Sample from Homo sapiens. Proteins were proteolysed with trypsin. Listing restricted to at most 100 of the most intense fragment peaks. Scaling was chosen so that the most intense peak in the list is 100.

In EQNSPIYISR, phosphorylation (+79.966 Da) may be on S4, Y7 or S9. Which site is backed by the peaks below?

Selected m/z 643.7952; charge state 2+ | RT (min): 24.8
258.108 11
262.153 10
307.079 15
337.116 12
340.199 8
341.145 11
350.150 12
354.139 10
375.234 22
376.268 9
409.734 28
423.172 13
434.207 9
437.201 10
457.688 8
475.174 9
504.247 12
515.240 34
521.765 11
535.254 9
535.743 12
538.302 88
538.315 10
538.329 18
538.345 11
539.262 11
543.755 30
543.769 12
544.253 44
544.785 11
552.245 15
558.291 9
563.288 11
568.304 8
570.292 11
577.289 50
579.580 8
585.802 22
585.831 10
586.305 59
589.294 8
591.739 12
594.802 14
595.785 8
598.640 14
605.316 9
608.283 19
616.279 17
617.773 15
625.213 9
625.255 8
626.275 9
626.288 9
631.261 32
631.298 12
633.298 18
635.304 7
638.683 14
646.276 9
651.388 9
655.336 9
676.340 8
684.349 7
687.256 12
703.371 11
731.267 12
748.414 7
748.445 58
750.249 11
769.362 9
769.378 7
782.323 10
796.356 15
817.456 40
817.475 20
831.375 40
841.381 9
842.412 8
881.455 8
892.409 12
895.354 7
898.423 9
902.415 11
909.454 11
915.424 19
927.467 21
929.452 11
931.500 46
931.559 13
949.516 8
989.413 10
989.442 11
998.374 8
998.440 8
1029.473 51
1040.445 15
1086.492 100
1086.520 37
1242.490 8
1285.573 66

The modification resides on S4; written in full, EQNS[Phospho]PIYISR. Take y(4) at 538.302, y(5) at 651.388 and y(6) at 748.445: this evidence fits S4 and not Y7. Agreement with y(3) at 375.234, y(4) at 538.302 and y(6) at 748.445 is found for S4 but not for S9.

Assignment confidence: 99%
Ion assignments: 262.153 [y(2)]; 375.234 [y(3)]; 538.302 [y(4)]; 651.388 [y(5)]; 748.445 [y(6)]; 915.424 [y(7)]; 1029.473 [y(8)]; 515.240 [y(8)^2]; 258.108 [b(2)]; 817.456 [y(7)-H3PO4]; 898.423 [y(7)-NH3]; 931.500 [y(8)-H3PO4]; 354.139 [b(3)-H2O]; 731.267 [b(6)-H2O]; 927.467 [b(8)-H3PO4]; 594.802 [p-H3PO4^2]